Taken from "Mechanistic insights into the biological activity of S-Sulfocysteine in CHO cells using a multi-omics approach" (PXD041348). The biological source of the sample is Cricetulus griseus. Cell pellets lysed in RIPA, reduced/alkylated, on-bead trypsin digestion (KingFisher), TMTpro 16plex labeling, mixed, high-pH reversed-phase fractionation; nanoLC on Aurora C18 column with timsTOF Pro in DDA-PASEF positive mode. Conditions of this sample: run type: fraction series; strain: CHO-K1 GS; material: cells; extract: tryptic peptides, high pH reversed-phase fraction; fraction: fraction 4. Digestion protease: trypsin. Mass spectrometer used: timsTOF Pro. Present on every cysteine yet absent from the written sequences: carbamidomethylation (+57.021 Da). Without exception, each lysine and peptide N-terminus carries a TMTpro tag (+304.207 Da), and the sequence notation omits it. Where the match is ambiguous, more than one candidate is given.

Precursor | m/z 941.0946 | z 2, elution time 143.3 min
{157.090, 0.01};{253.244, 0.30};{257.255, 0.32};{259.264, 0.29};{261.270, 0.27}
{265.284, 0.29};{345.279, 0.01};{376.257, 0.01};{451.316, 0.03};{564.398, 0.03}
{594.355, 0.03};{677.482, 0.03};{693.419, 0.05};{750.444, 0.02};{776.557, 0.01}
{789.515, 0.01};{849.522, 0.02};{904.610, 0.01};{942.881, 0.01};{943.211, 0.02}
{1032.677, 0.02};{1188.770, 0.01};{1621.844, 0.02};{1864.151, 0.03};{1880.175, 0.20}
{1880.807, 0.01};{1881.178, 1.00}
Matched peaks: 451.316 y1 +K | 564.398 y2 +L | 677.482 y3 +L | 776.557 y4 +V | 904.610 y5 +Q | 1032.677 y6 +Q | 1188.770 y8 +GV | 376.257 b1 +A | 594.355 b3 +FA | 693.419 b4 +V | 750.444 b5 +G | 849.522 b6 +V | 1881.178 parent
What it could be: {"AFAVGVQQVLLK": "very likely"}
Modified residues: only the fixed ones
Share of listed intensity explained: 42%
Bond coverage: 10 of 11
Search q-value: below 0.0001
Observed mass: 1880.175 Da